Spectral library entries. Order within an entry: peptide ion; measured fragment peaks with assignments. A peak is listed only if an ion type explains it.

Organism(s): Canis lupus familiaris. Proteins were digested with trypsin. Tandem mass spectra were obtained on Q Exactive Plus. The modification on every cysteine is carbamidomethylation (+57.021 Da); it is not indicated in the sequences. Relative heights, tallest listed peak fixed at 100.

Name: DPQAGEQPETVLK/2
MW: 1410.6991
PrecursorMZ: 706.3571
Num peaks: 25
101.071 100 imm Q
102.055 43 imm E
147.113 46 y1
185.092 43 a2
213.087 36 b2
258.108 9 int. AGE
260.197 23 y2
297.155 10 int. PQA
315.130 10 int. GEQ
328.151 16 int. PET
341.146 45 b3
359.265 7 y3
412.183 23 b4
427.219 12 int. PETV
460.312 20 y4
591.311 7 y11-H2O++
598.245 9 b6
686.408 64 y6
726.304 9 b7
796.462 9 y7-H2O
797.445 13 y7-NH3
814.459 7 y7
1000.533 43 y9
1071.568 38 y10
1182.601 9 y11-NH3
Probability correct: 99%

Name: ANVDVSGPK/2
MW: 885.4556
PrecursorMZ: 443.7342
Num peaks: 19
70.066 100 imm P
72.081 25 imm V
84.081 23 imm K-NH3
87.056 3 imm N
88.040 6 imm D
101.108 4 imm K
127.087 14 int. GP-CO
129.102 29 y1-H2O
147.113 23 y1
155.082 27 int. GP
186.087 37 b2
244.165 30 y2
268.129 3 b3-NH3
301.187 21 y3
388.219 24 y4
487.288 22 y5
602.314 30 y6
701.384 17 y7
815.427 4 y8
Probability correct: 99%

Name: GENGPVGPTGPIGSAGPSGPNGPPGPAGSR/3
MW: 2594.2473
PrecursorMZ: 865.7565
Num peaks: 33
187.071 5 b2
212.103 9 int. PN
224.103 12 int. GPS-H2O
238.118 4 int. GPT-H2O
242.113 7 int. GPS
254.150 4 int. GPV
256.129 4 int. GPT
262.150 8 y2
268.165 4 int. GPI
269.124 10 int. NGP
319.172 11 y3
323.171 6 int. PGPA
358.137 6 b4
487.263 15 y5
510.229 7 int. PSGPNG
537.229 8 b6-NH3
544.284 17 y6
554.259 6 b6
641.337 45 y7
738.389 100 y8
795.411 50 y9
848.393 5 b10-H2O
909.452 10 y10
989.470 4 y11-NH3
1006.506 57 y11
1046.494 7 y12-NH3
1063.529 23 y12
1076.533 4 b12
1150.563 16 y13
1229.598 4 y14-H2O
1247.615 39 y14
1304.635 23 y15
1375.677 6 y16
Probability correct: 99%

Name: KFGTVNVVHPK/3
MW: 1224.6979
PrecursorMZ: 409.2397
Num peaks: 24
87.056 33 imm N
101.108 6 a1
110.072 97 imm H
120.081 36 imm F
129.102 100 y1-H2O
147.113 63 y1
208.618 12 b4-H2O++
240.135 8 int. GTV-H2O
244.166 92 y2
258.144 6 int. GTV
259.144 7 b2-NH3
333.193 5 b3
336.202 21 int. VVH
381.224 23 y3
406.248 6 a4
416.229 29 b4-H2O
434.239 23 b4
450.249 12 int. NVVH
480.292 18 y4
533.309 14 b5
579.362 12 y5
647.350 12 b6
693.406 11 y6
746.410 10 b7
Probability correct: 99%